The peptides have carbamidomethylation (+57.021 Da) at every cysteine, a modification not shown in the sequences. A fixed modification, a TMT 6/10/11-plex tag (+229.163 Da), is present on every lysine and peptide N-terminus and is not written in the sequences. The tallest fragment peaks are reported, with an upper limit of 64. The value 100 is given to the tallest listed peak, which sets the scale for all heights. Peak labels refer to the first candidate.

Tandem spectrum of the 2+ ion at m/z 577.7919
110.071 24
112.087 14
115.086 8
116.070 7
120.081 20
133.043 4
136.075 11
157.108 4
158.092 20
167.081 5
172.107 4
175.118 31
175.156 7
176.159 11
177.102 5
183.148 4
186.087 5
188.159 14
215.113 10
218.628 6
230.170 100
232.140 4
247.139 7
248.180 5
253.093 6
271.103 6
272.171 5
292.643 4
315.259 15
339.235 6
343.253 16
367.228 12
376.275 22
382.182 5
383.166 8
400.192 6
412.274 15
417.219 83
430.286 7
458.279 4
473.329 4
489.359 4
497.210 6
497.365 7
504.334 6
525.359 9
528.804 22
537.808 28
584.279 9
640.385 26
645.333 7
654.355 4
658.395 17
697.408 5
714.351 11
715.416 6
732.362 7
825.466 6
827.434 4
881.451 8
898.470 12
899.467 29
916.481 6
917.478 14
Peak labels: R-NH3 immonium = 112.087 | y_1-H2O = 157.108 | y_1-NH3 = 158.092 | y_1 = 175.118 | y_2-NH3 = 215.113 | tag ion = 230.170 | y_2 = 232.140 | a_1 = 315.259 | b_1 = 343.253 | y_4-NH3 = 400.192 | b_2-H3PO4 = 412.274 | y_4 = 417.219 | b_3-H3PO4 = 525.359 | precursor-H3PO4 2+ = 528.804 | b_4-H3PO4 = 640.385 | y_6 = 645.333 | b_5-H3PO4 = 697.408 | y_7-H3PO4 = 714.351 | b_6-H3PO4 = 825.466
Call: LS[Phospho]LDGQGR
Confidence: 99%
Mods: phosphorylation on S2
Chemical formula: C42[13C]4H81N13[15N]O18P
Calculated monoisotopic mass: 1153.5695 Da
Precursor error: -0.3 ppm
Intensity explained: 50%
Species: Homo sapiens
Measured neutral mass: 1153.569 Da
Order not shown by the fragments: L3-D4, G5-Q6

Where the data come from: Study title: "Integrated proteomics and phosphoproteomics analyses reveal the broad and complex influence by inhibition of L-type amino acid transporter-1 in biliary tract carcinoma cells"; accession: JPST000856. The sample is from Homo sapiens. The protease here was trypsin. The instrument was Q Exactive.